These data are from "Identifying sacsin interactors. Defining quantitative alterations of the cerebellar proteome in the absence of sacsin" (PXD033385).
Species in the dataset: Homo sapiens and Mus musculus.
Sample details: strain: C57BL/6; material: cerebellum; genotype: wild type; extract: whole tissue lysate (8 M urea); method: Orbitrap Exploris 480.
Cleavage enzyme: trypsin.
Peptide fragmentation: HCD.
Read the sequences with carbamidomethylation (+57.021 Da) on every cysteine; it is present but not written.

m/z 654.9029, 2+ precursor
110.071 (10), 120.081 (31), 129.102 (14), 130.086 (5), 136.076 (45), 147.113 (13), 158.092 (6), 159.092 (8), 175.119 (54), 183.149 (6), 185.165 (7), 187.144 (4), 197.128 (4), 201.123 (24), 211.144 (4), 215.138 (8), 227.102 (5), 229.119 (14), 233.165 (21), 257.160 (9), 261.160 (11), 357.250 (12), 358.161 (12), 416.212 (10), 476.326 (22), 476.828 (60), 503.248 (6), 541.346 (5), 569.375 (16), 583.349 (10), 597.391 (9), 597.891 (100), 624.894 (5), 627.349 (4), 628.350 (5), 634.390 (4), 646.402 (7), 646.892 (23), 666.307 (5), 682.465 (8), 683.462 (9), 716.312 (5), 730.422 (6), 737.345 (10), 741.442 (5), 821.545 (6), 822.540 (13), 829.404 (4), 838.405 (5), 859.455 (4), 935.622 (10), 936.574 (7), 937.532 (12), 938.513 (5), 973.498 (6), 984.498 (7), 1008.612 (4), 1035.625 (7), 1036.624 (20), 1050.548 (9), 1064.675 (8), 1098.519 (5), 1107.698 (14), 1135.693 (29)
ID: DLEIRIPVVVR (99%)
Modified residues: none
Chemical formula: C59H105N17O16
Precursor mass error: -1.0 ppm
Explained intensity: 23%
Source protein: Succinate--CoA ligase [ADP-forming] subunit beta, mitochondrial (Sucla2, Q9Z2I9)
Species: Mus musculus
Precursor neutral mass: 1307.791 Da
Residues whose order the peaks leave open: I4-R5, P7-V9
Fragment annotation: 158.09 is y1-NH3+ | 175.12 is y1+ | 201.12 is a2+ | 229.12 is b2+ | 257.16 is y2-NH3+ | 358.16 is b3+ | 476.33 is y8++ | 569.38 is y5+ | 597.39 is y10++ | 627.35 is b5+ | 646.40 is prec-NH3++ | 682.47 is y6+ | 821.55 is y7-NH3+ | 1035.63 is b9+
Likely co-fragmented peptide: QETEVELYNEFPEPIK (3+, m/z 655.66): 147.11 is y1+ | 357.25 is y3+ | 583.35 is y5+ | 716.31 is b6+ | 859.46 is y7+ | 973.50 is y8+